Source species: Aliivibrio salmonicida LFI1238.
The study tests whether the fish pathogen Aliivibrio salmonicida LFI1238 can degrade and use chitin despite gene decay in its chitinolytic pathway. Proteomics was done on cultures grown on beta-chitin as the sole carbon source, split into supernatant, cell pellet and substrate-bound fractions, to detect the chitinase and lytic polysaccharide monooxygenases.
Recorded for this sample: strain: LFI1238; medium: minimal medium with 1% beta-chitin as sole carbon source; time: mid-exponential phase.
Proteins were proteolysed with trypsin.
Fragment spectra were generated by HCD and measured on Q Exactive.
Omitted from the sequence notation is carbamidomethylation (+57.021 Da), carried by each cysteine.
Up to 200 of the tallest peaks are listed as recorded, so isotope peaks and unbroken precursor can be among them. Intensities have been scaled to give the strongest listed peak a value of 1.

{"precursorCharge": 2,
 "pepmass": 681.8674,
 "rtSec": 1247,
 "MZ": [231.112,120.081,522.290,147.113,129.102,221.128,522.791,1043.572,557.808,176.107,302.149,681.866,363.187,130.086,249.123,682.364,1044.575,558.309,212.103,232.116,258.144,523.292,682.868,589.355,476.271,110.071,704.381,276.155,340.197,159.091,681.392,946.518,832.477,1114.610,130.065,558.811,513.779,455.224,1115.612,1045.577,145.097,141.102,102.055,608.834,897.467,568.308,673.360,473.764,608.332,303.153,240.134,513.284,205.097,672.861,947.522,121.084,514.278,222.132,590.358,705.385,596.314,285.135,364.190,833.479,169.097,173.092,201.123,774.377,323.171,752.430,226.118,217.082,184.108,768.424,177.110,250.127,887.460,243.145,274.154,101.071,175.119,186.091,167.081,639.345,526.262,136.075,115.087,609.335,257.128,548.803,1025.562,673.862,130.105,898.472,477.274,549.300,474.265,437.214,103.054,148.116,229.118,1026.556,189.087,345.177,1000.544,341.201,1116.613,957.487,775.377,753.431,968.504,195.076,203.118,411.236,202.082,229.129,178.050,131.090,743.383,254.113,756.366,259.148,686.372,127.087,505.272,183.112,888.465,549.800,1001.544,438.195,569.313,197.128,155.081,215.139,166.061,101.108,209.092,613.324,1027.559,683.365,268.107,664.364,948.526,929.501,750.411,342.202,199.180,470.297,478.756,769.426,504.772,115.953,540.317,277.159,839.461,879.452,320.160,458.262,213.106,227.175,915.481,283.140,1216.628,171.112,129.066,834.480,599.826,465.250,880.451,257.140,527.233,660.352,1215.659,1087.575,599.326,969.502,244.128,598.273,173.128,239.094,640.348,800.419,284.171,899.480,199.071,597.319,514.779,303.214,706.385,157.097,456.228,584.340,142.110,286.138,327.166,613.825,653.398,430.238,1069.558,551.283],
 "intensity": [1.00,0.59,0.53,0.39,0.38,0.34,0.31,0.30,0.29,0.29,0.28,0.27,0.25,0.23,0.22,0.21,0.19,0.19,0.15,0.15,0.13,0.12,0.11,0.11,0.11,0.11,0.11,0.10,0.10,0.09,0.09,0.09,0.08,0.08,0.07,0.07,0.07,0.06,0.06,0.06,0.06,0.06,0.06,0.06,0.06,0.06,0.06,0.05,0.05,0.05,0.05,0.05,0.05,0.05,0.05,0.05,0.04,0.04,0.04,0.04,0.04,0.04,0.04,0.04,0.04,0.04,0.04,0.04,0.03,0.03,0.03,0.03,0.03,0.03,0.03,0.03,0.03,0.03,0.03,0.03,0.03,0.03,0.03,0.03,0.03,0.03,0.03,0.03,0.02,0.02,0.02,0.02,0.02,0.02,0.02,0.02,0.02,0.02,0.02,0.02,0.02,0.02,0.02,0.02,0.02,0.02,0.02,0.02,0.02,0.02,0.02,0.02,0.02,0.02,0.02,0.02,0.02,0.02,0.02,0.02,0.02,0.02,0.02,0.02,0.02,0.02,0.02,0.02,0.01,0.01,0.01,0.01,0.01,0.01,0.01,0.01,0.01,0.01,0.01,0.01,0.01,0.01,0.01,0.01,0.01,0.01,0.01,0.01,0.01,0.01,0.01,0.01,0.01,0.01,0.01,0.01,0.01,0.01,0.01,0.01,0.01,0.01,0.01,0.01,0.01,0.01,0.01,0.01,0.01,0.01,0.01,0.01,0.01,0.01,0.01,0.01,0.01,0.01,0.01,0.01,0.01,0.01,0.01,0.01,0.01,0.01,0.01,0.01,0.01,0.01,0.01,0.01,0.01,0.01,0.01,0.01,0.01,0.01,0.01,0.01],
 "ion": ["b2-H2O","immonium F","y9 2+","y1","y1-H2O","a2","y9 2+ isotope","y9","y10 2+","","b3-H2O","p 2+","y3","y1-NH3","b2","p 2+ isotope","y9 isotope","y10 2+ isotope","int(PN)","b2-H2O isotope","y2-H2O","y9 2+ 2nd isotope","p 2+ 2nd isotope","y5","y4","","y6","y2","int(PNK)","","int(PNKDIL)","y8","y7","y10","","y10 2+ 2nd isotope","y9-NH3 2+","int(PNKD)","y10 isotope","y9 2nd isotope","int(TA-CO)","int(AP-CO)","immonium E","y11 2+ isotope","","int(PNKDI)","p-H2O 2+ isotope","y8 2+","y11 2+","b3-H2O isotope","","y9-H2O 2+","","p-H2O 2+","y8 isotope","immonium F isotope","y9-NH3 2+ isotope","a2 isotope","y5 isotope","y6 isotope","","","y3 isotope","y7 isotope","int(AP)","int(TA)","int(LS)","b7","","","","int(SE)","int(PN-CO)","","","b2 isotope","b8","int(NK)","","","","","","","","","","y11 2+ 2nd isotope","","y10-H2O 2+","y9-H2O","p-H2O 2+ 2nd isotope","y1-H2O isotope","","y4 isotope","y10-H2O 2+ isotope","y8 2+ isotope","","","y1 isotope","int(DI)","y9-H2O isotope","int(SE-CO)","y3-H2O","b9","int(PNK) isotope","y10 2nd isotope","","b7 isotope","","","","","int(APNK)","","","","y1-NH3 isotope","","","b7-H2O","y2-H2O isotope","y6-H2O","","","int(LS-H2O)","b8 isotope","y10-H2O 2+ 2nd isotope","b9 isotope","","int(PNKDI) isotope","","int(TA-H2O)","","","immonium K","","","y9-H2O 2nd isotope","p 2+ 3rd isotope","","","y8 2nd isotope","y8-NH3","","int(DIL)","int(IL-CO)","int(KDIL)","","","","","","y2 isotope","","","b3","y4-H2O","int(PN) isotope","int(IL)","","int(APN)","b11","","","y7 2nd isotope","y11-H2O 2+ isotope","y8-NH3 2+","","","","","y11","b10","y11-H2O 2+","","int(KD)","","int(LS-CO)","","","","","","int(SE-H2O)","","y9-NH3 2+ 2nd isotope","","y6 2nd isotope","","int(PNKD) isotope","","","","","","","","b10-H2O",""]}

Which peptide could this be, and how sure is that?
1) FTAPNKDILSEK: 99%